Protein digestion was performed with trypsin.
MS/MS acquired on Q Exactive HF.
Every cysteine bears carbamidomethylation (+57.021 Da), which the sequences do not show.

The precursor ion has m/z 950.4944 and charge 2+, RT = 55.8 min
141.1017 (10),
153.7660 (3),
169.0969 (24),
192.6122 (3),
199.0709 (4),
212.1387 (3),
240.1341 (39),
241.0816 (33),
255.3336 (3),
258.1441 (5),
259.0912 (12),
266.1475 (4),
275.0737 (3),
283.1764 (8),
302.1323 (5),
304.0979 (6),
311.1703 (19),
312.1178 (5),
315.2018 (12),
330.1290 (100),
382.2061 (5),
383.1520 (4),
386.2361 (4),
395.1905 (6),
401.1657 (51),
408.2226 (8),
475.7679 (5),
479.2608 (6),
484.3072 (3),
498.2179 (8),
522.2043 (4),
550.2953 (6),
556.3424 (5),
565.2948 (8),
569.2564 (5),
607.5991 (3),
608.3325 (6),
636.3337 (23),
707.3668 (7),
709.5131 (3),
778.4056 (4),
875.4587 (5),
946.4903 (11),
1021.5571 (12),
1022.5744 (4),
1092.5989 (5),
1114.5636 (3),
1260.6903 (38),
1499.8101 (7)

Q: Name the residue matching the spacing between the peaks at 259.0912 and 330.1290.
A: gap=71.0378; residue=alanine (A); residue mass=71.0371

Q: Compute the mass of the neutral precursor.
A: The calculation (m/z − 1.00728) × 2 returns 1898.974 Da.

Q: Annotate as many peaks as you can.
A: int AP-CO 141.1017 | int AP 169.0969 | int AAP 240.1341 | b2-H2O 241.0816 | b2 259.0912 | int APP 266.1475 | a3 302.1323 | int AAPA 311.1703 | b3-H2O 312.1178 | y3 315.2018 | b3 330.1290 | b4-H2O 383.1520 | y4 386.2361 | int PPAE 395.1905 | b4 401.1657 | int PAAPA 408.2226 | int PAAPAA 479.2608 | b5 498.2179 | y5 556.3424 | int PPAEK[+42.0106] 565.2948 | b6 569.2564 | int PPAEK[+42.0106]A 636.3337 | y10 1021.5571 | y11 1092.5989 | y13 1260.6903 | y16 1499.8101

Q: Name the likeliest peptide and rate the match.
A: [+42.0106]-SEAAPAAPAAAPPAEK[+42.0106]APAK
Match confidence: almost certain

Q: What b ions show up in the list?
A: b2, b3, b4, b5 and b6.